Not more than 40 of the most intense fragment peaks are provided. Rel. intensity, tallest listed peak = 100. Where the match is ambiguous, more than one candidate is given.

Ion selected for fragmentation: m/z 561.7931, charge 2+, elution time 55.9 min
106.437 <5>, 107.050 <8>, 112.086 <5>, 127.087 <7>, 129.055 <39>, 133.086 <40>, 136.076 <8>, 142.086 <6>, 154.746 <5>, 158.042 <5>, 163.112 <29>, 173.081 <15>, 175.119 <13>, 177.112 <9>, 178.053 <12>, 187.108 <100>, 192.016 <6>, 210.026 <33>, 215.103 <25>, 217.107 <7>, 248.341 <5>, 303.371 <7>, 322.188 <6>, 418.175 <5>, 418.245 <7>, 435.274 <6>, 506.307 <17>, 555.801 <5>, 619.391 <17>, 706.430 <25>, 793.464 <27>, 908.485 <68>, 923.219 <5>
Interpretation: DVDSSLALFR
Conf.: confident
PTMs: none | Chemical formula: C49H79N13O17 | Error: -0.0 ppm | Share of listed intensity explained: 55% | Bond coverage: 8 of 9 | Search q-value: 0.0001 | Neutral mass: 1121.572 Da
Peak identities: 112.086 is imm. R-NH3, 175.119 is y1, 187.108 is a2, 215.103 is b2, 322.188 is y2, 418.245 is y3-NH3, 435.274 is y3, 506.307 is y4, 619.391 is y5, 706.430 is y6, 793.464 is y7, 908.485 is y8

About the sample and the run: The peptides come from proteins digested with trypsin. Spectra were recorded on Q Exactive using HCD fragmentation.